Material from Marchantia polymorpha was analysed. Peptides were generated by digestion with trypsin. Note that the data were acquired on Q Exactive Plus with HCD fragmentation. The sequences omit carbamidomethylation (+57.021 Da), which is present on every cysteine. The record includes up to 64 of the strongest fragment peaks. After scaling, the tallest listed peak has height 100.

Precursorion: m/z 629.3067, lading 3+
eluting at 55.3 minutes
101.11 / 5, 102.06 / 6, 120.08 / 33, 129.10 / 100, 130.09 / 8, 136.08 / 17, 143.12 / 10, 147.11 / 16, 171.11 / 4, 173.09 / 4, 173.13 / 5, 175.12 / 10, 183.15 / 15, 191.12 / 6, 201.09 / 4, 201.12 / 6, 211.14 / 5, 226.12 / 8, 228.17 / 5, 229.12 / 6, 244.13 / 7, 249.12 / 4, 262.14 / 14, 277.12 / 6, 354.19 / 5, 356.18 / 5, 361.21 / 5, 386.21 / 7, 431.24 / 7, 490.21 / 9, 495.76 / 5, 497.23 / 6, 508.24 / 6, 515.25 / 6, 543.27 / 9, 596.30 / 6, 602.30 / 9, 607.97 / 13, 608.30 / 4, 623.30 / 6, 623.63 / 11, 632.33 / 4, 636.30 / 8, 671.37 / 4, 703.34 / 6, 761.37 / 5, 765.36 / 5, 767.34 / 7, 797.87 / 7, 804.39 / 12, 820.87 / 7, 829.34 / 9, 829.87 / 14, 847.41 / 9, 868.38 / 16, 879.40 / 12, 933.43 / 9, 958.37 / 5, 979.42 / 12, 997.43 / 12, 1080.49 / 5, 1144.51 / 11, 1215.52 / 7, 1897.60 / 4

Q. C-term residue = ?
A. Lysine, K.

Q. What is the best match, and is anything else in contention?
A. KVEADKAFETMQM(+15.99)VDK [very strong, 98%]

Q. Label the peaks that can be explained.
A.
y1-H2O 129.10
immonium F 120.08
y1 147.11
y7 868.38
y2 262.14
y14^2+ 829.87
p-CH4SO^3+ 607.97
y8 997.43
y8-H2O 979.42
y15^2+ 879.40
y7-CH4SO 804.39
p-NH3^3+ 623.63
y9 1144.51
y15-CH4SO^2+ 847.41
y8-CH4SO 933.43
b5 543.27
y8-H2O^2+ 490.21
y1-NH3 130.09
y5 636.30
y6 767.34
y2-H2O 244.13
y14-H2O^2+ 820.87
y14-CH4SO^2+ 797.87
y10 1215.52
p-H2O^3+ 623.30
y4 508.24
y6-CH4SO 703.34
immonium E 102.06
VE-CO internal 201.12
FE internal 277.12
VE internal 229.12
y13^2+ 765.36
a1 101.11
b2 228.17
y3 361.21
b2-NH3 211.14
FE-CO internal 249.12
b6 671.37
EA-CO internal 173.09
EA internal 201.09

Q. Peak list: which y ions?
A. y1, y2, y3, y4, y5, y6, y7, y8, y9, y10, y13, y14 and y15.

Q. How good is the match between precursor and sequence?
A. Since the calculated m/z is 629.3060, the error works out to +1.1 ppm.